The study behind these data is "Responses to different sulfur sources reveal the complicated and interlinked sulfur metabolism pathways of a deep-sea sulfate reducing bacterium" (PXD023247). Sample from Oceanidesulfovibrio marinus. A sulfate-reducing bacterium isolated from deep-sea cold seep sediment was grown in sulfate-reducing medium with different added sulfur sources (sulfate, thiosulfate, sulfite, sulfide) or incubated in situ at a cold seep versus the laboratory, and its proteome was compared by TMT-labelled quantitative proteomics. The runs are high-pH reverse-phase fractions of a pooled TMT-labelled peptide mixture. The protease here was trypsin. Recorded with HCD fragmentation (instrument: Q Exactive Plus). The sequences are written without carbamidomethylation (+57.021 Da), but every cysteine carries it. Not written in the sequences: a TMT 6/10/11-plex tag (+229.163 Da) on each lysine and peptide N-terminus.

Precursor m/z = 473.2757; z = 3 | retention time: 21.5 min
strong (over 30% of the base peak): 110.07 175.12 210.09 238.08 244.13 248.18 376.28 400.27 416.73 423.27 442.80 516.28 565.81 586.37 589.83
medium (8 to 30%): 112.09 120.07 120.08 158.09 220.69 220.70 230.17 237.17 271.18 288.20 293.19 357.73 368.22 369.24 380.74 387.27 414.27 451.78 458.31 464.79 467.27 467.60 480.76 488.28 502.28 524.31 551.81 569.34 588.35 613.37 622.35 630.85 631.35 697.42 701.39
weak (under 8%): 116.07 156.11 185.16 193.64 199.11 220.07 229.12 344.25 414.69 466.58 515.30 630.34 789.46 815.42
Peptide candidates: {"RPFSDQAVIR": 0.99}
Theoretical neutral mass: 1416.8040 Da; Mass error: +0.9 ppm; Explained intensity: 42%; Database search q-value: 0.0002; Precursor neutral mass: 1416.805 Da
Peak annotations:
- Imm-R-NH3, 112.09
- Imm-F, 120.08
- y1-NH3, 158.09
- y1, 175.12
- b1++, 193.64
- whole tag, 230.17
- y2-NH3, 271.18
- y2, 288.20
- y3, 387.27
- b5++, 416.73
- y4, 458.31
- parent-H2O+++, 467.27
- parent-NH3+++, 467.60
- b6++, 480.76
- b7++, 516.28
- b8++, 565.81
- y5-NH3, 569.34
- y5, 586.37
- b3-NH3, 613.37
- b9++, 622.35
- y6, 701.39
- b5-NH3, 815.42